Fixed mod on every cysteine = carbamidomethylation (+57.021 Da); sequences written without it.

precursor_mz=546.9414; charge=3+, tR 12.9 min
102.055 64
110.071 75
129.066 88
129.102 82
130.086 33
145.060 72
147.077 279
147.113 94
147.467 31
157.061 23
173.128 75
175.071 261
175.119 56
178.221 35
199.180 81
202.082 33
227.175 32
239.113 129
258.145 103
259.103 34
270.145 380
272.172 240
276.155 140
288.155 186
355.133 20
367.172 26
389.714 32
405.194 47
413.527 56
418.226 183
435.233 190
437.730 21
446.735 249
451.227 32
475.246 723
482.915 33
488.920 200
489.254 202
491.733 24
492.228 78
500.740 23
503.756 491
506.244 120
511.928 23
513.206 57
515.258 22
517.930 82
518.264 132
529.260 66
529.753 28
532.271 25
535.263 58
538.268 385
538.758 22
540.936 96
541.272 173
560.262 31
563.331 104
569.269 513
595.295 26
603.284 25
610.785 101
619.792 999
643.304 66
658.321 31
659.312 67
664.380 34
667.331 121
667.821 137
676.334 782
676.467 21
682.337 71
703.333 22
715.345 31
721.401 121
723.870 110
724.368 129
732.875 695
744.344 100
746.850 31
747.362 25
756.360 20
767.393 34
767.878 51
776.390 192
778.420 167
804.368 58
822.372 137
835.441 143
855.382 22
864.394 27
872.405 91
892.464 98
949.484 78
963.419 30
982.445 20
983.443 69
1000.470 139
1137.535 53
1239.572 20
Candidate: SSLITHQQTHTEEK
ID confidence: very high, 99%
Also possible: none close
Modifications: none
Formula: C68H111N21O26
Calculated monoisotopic mass: 1637.8009 Da
Error: +0.9 ppm
Cleavages seen: 13 of 13
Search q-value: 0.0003
Neutral mass: 1637.802 Da
Order taken from the database: none
Peaks accounted for: y10(2+) = 619.792, y11(2+) = 676.334, y12(2+) = 732.875, y9(2+) = 569.269, b3-H2O = 270.145, a2 = 147.077, b2 = 175.071, y12(3+) isotope = 489.254, y12(3+) = 488.920, y13(2+) = 776.390, b3 = 288.155, prec-NH3(3+) = 541.272, y2 = 276.155, y8 = 1000.470, y11-NH3(2+) = 667.821, y13(3+) isotope = 518.264, y12-NH3(2+) = 724.368, internal-TH = 239.113, y11-H2O(2+) = 667.331, y4 = 506.244, y12-H2O(2+) = 723.870, y2-H2O = 258.145, y10-H2O(2+) = 610.785, y6 = 744.344, prec-H2O(3+) = 540.936, y1 = 147.113, y7 = 872.405, y13(3+) = 517.930, y1-H2O = 129.102, internal-LI-CO = 199.180, y8-NH3(2+) = 492.228, imm(H) = 110.071, b12(2+) = 682.337, y8-NH3 = 983.443, y5 = 643.304, imm(E) = 102.055, y9 = 1137.535, y13-NH3(2+) = 767.878, y3 = 405.194, b7 = 767.393, y1-NH3 = 130.086, y11(3+) = 451.227, internal-LI = 227.175, b13(2+) = 746.850, y9-H2O(2+) = 560.262, internal-THQ = 367.172, b13(2+) isotope = 747.362, y8-H2O(2+) = 491.733, b2-H2O = 157.061, y8(2+) = 500.740, y7-NH3 = 855.382, y8-H2O = 982.445

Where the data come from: Experimental condition: run type: standard; material: synthetic tryptic peptide pool. Which instrument and fragmentation? Orbitrap Fusion ETD and HCD. Sample: chemically synthesised peptides.